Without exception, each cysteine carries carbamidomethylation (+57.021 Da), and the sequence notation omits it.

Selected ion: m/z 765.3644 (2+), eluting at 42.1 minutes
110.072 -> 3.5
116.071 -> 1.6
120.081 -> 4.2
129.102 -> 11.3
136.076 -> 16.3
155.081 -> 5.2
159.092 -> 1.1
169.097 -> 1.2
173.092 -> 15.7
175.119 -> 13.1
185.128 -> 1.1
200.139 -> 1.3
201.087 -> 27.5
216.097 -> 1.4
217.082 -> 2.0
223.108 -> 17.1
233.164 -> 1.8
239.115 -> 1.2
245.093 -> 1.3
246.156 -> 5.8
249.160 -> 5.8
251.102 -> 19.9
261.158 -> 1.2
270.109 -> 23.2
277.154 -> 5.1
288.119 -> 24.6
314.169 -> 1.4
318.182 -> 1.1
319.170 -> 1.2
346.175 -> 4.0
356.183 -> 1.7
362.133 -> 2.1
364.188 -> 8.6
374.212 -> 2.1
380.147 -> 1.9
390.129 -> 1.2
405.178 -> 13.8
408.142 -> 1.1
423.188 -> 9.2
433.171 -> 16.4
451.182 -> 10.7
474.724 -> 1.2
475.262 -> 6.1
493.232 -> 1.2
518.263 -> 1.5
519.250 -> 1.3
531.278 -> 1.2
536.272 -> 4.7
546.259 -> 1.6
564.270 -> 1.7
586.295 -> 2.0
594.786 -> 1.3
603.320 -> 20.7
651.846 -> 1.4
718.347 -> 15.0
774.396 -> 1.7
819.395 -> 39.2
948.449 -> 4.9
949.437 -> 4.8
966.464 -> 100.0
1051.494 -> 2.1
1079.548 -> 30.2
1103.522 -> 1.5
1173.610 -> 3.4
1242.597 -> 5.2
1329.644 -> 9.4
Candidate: AESYIFTDQTQAR
Estimated confidence: 0.99
Modified residues: none
Molecular formula: C66H100N18O24
Theoretical neutral mass: 1528.7158 Da
Explained intensity: 87%
Backbone bonds with an ion: 11 of 12
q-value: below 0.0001
Source protein: TonB family protein (MXAN_0856, Q1DE06)
Protein positions: 588-600
Observed mass: 1528.714 Da
Order not shown by the fragments: A1-E2
Peak identities:
966.464  y8
819.395  y7
1079.548  y9
201.087  b2
288.119  b3
270.109  b3-H2O
603.320  y5
251.102  int SY
223.108  int SY-CO
433.171  b4-H2O
136.076  Imm-Y
173.092  a2
718.347  y6
175.119  y1
451.182  b4
1329.644  y11
423.188  a4
364.188  int SYI
475.262  y4
249.160  int YI-CO
246.156  y2
277.154  int YI
948.449  y8-H2O
949.437  y8-NH3
536.272  a5
120.081  Imm-F
346.175  int SYI-H2O
374.212  y3
362.133  int ESY-H2O
586.295  y5-NH3
217.082  int ES
380.147  int ESY
233.164  int IF-CO
564.270  b5
546.259  b5-H2O
493.232  int ESYI
261.158  int IF

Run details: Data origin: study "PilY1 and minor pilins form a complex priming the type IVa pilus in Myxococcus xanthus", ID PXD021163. The biological source of the sample is Myxococcus xanthus DK 1622. Experimental condition: strain: DK1622 derivative. The peptides come from proteins digested with trypsin. Spectrometer: Q Exactive.